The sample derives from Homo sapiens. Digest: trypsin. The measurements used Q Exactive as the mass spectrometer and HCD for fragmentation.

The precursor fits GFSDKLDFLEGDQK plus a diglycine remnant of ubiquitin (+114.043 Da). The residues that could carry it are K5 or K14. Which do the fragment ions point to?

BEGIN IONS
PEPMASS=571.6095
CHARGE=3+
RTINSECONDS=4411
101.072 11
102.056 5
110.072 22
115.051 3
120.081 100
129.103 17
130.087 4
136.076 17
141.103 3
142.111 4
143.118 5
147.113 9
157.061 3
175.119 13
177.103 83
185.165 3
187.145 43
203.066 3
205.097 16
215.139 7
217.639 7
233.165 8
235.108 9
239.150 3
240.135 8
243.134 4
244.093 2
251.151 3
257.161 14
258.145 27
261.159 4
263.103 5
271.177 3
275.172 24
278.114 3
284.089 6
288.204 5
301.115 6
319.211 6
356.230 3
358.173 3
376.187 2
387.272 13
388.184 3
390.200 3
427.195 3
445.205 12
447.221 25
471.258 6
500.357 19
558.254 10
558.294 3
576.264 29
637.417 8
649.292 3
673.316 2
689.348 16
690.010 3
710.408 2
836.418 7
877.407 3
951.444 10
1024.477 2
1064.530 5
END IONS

Ion(s) y2 at 275.172, y4 at 447.221 and y5 at 576.264: match for K5, no match for K14. site: K5 | peptide: GFSDK[GG]LDFLEGDQK.

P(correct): 0.99
What each peak is: 101.072 = immonium Q | 102.056 = immonium E | 120.081 = immonium F | 129.103 = y1-H2O | 130.087 = y1-NH3 | 147.113 = y1 | 177.103 = a2 | 203.066 = internal SD | 205.097 = b2 | 215.139 = internal LE-CO | 233.165 = internal FL-CO | 235.108 = internal FS | 243.134 = internal LE | 244.093 = internal DQ | 257.161 = y2-H2O | 258.145 = y2-NH3 | 261.159 = internal FL | 263.103 = internal DF | 275.172 = y2 | 301.115 = internal GDQ | 356.230 = internal K[GG]L | 358.173 = internal DK[GG] | 376.187 = internal LDF | 390.200 = y3 | 427.195 = internal SDK[GG]-H2O | 445.205 = internal SDK[GG] | 447.221 = y4 | 471.258 = internal DK[GG]L | 558.254 = y5-H2O | 558.294 = internal SDK[GG]L | 576.264 = y5 | 649.292 = b5 | 689.348 = y6 | 836.418 = y7 | 877.407 = b7 | 951.444 = y8 | 1024.477 = b8 | 1064.530 = y9